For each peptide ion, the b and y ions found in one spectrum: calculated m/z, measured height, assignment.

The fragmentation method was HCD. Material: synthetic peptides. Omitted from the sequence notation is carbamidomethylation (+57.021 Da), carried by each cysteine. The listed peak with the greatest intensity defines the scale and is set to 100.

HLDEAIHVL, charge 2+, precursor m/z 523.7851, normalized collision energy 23
132.1019 7 y1
231.1703 5 y2
251.1503 19 b2
366.1772 5 b3
368.2292 8 y3
408.7036 100 b7 2+
458.2378 87 b8 2+
566.2569 5 b5
679.3409 18 b6
796.4199 19 y7
816.3999 12 b7
909.5040 7 y8

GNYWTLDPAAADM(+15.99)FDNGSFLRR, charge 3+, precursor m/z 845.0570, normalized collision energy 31
172.0717 17 b2
175.1190 4 y1
335.1350 19 b3
425.2381 3 y7 2+
521.2143 5 b4
622.2620 3 b5
629.8035 12 y10 2+
687.3170 1 y11 2+
722.8355 1 y12 2+
758.3541 2 y13 2+
793.8726 2 y14 2+
842.3990 100 y15 2+
849.4689 12 y7
899.9125 20 y16 2+
956.4545 22 y17 2+
964.4959 1 y8
1006.9784 39 y18 2+
1100.0181 17 y19 2+
1181.5497 1 y20 2+
1258.5997 1 y10

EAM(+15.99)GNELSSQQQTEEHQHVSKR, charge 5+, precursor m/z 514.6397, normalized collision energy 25
175.1190 5 y1
446.2490 5 y7 2+
502.9185 8 y12 3+
519.1868 8 b5
545.6046 13 y13 3+
574.6153 47 y14 3+
575.2916 19 y9 2+
603.6260 100 y15 3+
625.8154 22 y10 2+
641.3207 9 y16 3+
648.2294 43 b6
689.8447 21 y11 2+
753.8740 21 y12 2+
817.9033 7 y13 2+

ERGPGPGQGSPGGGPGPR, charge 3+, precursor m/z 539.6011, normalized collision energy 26
213.6266 1 y4 2+
272.1717 1 y2
286.1510 2 b2
297.6534 2 b6 2+
326.1641 2 b7 2+
343.1725 1 b3
347.6852 96 y8 2+
390.1934 13 b8 2+
391.2012 9 y9 2+
418.7041 12 b9 2+
419.7119 2 y10 2+
426.2459 3 y4
462.2201 34 b10 2+
483.2674 2 y5
483.7412 1 y11 2+
497.2467 8 b5
510.7465 2 b11 2+
539.2573 12 b12 2+
560.7783 3 y13 2+
567.7679 1 b13 2+
596.2787 1 b14 2+
597.3104 16 y7
637.8154 1 y15 2+
651.3209 6 b7
666.3262 1 y16 2+
694.3631 100 y8
779.3795 8 b8
781.3951 5 y9
836.4009 8 b9
838.4166 16 y10
923.4330 33 b10
1023.4966 1 y12

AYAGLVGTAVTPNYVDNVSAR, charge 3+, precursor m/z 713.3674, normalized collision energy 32
175.1190 18 y1
235.1077 31 b2
246.1561 5 y2
306.1448 8 b3
333.1881 22 y3
363.1663 8 b4
432.2565 8 y4
462.2327 5 y8 2+
476.2504 17 b5
546.2994 49 y5
567.7805 22 y10 2+
575.3188 11 b6
618.3044 7 y11 2+
661.3264 100 y6
760.3948 64 y7
831.9259 2 y16 2+
923.4581 34 y8
1037.5011 24 y9
1134.5538 47 y10
1235.6014 10 y11
1334.6699 4 y12

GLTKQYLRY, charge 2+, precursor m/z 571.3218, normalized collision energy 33
171.1128 21 b2
182.0812 3 y1
272.1605 8 b3
338.1823 12 y2
371.6978 1 y5 2+
400.2554 1 b4
435.7452 25 y6 2+
451.2664 17 y3
480.7849 13 b8 2+
486.2691 30 y7 2+
528.3140 7 b5
542.8111 5 y8 2+
614.3297 50 y4
691.3774 3 b6
742.3882 100 y5
804.4614 1 b7
870.4832 31 y6
971.5309 31 y7

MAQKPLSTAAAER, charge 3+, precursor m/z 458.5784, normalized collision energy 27
175.1190 19 y1
203.0849 30 b2
304.1616 12 y2
309.6639 6 y6 2+
331.1435 6 b3
375.1987 38 y3
446.2358 94 y4
458.2484 19 y9 2+
459.2384 5 b4
517.2729 65 y5
522.2958 31 y10 2+
618.3206 25 y6
621.8437 35 y12 2+
705.3526 28 y7
756.4073 8 b7
857.4550 8 b8
915.4894 100 y9
1043.5844 6 y10

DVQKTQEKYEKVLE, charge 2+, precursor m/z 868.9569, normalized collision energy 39
148.0604 36 y1
215.1026 100 b2
261.1445 57 y2
343.1612 53 b3
471.2562 8 b4
488.3079 17 y4
572.3038 29 b5
689.3541 10 b11 2+
700.3624 11 b6
829.4050 17 b7
1120.5634 7 b9
1266.6576 6 y10

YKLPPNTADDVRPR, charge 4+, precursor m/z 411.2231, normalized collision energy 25
175.1190 8 y1
251.6548 2 b4 2+
264.1743 100 y4 2+
272.1717 5 y2
292.1656 14 b2
300.1812 2 b5 2+
321.6877 11 y5 2+
357.2027 3 b6 2+
379.2012 19 y6 2+
380.8634 4 y10 3+
405.2496 13 b3
407.7265 2 b7 2+
413.2143 20 y11 3+
414.7198 38 y7 2+
428.2728 1 y3
465.2436 54 y8 2+
493.6073 3 y13 3+
502.3024 14 b4
522.2651 40 y9 2+
527.3412 4 y4
558.2720 1 b10 2+
570.7914 24 y10 2+
599.3552 2 b5
619.3178 10 y11 2+
642.3682 1 y5
675.8599 1 y12 2+
713.3981 3 b6

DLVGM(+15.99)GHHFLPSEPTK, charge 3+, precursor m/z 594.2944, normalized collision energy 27
147.1128 3 y1
229.1183 61 b2
248.1605 1 y2
328.1867 7 b3
329.6740 5 y6 2+
345.2133 15 y3
385.2082 1 b4
386.2160 1 y7 2+
432.1951 1 b8 2+
474.2558 1 y4
505.7293 5 b9 2+
528.2797 2 y9 2+
532.2436 1 b5
561.2878 1 y5
562.2713 6 b10 2+
596.8091 2 y10 2+
625.3198 5 y11 2+
654.3137 1 b12 2+
658.3406 27 y6
698.8375 6 y12 2+
718.8350 5 b13 2+
726.3239 1 b7
727.3483 100 y13 2+
771.4247 5 y7
776.8824 93 y14 2+
817.8852 1 b15 2+
833.4245 1 y15 2+
863.3829 1 b8
918.4931 3 y8
1010.4512 1 b9
1055.5520 3 y9
1123.5353 1 b10
1249.6324 1 y11

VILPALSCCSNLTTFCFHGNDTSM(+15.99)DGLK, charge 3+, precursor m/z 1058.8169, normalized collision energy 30
147.1128 11 y1
213.1598 100 b2
260.1969 3 y2
317.2183 32 y3
326.2438 16 b3
432.2453 5 y4
494.3337 11 b5
595.7590 6 y11 2+
767.3604 16 y7
822.8427 4 y14 2+
923.8904 12 y16 2+
1037.4539 4 y18 2+
1053.4517 26 y10
1160.9852 13 y20 2+
1190.5106 16 y11
1241.0005 10 y21 2+
1284.5166 19 y22 2+
1425.1035 15 y25 2+

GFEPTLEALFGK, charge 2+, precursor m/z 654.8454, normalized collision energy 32
147.1128 6 y1
204.1343 18 y2
205.0972 70 b2
334.1397 7 b3
351.2027 24 y3
389.2289 1 y7 2+
464.2867 14 y4
488.2791 56 y9 2+
535.3239 25 y5
645.3243 1 b6
664.3665 35 y6
777.4505 27 y7
878.4982 28 y8
975.5510 100 y9
1104.5935 7 y10